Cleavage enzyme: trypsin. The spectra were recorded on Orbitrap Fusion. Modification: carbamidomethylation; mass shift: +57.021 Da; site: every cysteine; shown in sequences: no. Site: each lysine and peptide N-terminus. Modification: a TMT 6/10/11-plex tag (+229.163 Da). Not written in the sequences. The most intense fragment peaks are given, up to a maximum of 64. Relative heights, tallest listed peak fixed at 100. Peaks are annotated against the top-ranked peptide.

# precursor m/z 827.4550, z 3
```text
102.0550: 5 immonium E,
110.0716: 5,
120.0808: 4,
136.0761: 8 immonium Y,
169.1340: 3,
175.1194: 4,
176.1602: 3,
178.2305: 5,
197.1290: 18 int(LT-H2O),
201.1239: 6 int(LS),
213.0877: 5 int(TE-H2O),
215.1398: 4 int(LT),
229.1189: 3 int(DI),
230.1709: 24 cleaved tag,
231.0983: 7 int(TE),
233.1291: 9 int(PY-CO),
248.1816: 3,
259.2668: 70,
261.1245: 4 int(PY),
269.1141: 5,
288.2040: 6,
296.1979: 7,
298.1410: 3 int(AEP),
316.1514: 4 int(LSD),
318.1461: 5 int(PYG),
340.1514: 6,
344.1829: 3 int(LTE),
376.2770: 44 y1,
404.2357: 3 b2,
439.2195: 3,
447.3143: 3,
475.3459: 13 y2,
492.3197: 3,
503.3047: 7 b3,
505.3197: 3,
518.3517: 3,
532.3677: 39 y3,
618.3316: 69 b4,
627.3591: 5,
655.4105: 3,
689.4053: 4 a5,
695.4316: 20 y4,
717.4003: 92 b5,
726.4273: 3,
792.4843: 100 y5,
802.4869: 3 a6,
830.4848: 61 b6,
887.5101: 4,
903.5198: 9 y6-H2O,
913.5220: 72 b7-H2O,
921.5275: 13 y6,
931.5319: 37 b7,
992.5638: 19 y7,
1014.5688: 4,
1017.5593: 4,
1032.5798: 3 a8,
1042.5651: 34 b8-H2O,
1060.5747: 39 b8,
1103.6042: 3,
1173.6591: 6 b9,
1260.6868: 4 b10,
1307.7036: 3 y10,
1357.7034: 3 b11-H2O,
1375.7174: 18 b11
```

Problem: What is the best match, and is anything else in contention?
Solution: {"SSVDVLTELSDIAEPYGVK": 0.99}

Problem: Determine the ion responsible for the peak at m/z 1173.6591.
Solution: m/z 1173.6591, ion b9, the first 9 residues (SSVDVLTEL), charge 1+.

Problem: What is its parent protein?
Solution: Inosose isomerase (iolI, P42419), residues 120 to 138.